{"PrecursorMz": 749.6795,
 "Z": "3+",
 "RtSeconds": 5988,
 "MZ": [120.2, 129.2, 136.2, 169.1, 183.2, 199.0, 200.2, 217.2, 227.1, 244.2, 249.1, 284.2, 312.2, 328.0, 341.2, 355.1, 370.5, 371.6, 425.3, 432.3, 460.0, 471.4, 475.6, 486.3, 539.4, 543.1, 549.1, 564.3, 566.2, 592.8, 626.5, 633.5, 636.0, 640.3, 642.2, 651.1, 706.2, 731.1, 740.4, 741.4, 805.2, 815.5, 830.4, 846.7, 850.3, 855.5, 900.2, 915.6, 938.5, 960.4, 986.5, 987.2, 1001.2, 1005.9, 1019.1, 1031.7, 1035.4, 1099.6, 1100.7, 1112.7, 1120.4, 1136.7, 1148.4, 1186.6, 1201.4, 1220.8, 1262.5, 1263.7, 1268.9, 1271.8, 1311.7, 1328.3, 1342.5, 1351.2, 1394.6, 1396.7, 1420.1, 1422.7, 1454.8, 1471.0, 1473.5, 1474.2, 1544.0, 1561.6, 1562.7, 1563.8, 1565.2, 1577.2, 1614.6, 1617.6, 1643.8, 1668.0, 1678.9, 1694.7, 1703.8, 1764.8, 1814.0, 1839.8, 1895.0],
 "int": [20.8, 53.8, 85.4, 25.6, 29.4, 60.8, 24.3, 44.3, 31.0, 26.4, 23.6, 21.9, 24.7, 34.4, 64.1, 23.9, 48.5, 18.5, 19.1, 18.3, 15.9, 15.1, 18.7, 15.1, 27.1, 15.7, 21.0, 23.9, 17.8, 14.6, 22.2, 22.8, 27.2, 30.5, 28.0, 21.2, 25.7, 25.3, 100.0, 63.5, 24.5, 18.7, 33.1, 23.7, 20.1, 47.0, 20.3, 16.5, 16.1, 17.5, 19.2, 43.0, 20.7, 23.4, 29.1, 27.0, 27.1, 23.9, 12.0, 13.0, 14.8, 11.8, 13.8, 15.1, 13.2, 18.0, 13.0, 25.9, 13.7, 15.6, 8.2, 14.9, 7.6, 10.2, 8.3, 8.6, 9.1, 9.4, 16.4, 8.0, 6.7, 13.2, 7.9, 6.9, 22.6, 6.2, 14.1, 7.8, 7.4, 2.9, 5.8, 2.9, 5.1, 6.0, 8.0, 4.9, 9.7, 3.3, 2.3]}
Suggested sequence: DTEPQDPAMYLMDPFALHR (confident, 99%)
Modifications: none | Precursor mass error: +1.4 ppm | Matched intensity: 26% | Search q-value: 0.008 | Residues the ladder does not order: D1-T2, E3-D6, P7-Y10, P14-A16, H18-R19
Peak annotations:
312.2 y_2
425.3 y_3
740.4 y_6
855.5 y_7
986.5 y_8
1099.6 y_9
1561.6 y_13
217.2 b_2
1148.4 b_10
626.5 y_5-NH3
1544.0 y_13-H2O
199.0 b_2-H2O
328.0 b_3-H2O
120.2 F immonium
136.2 Y immonium
1100.7 y_9 13C

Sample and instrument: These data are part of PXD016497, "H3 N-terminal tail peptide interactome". Sample source (organism): Xenopus laevis. The sample: material: egg extract; extract: biotinylated H3.3 N-terminal tail peptide pull-down, streptavidin beads. Proteins were digested with trypsin. Acquisition details: instrument Orbitrap Fusion, fragmentation HCD. MS2 resolution: low (0.5 m/z tolerance).